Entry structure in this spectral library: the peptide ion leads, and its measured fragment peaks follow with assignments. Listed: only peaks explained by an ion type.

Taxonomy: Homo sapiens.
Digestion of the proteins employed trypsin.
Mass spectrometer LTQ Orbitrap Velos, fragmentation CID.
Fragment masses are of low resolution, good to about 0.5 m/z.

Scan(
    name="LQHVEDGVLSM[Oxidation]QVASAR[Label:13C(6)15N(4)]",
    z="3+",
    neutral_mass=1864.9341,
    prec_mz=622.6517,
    peaks={343.20: (30, "y3"), 414.23: (100, "y4"), 415.20: (15, "y4+i"), 438.08: (25, "y8²⁺"), 513.23: (69, "y5"), 641.29: (72, "y6"), 642.22: (27, "y6+i"), 677.40: (50, "b12²⁺"), 727.11: (72, "b13²⁺"), 762.60: (34, "b14²⁺"), 788.33: (44, "y7"), 805.95: (18, "b15²⁺"), 841.45: (16, "b16²⁺"), 875.35: (38, "y8"), 876.33: (23, "y8+i"), 878.36: (75, "b8"), 879.46: (51, "b8+i"), 991.43: (33, "b9")}
)
Confidence in the match: high, 99%

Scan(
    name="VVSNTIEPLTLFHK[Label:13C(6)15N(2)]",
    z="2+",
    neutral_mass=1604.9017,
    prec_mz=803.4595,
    peaks={439.28: (7, "y3"), 552.32: (9, "y4"), 553.32: (10, "y9²⁺"), 596.32: (7, "b6-H2O"), 597.19: (8, "b6-NH3"), 653.35: (9, "y5"), 704.24: (14, "y12²⁺"), 744.92: (9, "y13-H2O²⁺"), 753.95: (8, "y13²⁺"), 766.54: (12, "y6"), 863.52: (100, "y7"), 864.48: (45, "y7+i"), 936.54: (7, "b9-NH3"), 953.55: (6, "b9"), 974.58: (26, "y8-H2O"), 975.57: (17, "y8-H2O+i"), 992.50: (60, "y8"), 993.51: (32, "y8+i"), 1105.58: (33, "y9"), 1106.55: (21, "y9+i"), 1206.67: (13, "y10"), 1207.70: (8, "y10+i"), 1407.75: (13, "y12"), 1408.68: (6, "y12+i")}
)
Confidence in the match: high, 99%

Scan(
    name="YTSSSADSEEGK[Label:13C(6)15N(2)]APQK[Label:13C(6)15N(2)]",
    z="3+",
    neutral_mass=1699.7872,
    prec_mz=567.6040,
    peaks={237.10: (5, "a2"), 451.37: (5, "y4"), 588.36: (5, "y11²⁺"), 632.03: (11, "y12²⁺"), 675.33: (10, "y13²⁺"), 709.90: (14, "b14²⁺ or y14-H2O²⁺"), 718.90: (100, "y14²⁺"), 769.35: (13, "y15²⁺"), 773.45: (3, "y7")}
)
Confidence in the match: high, 99%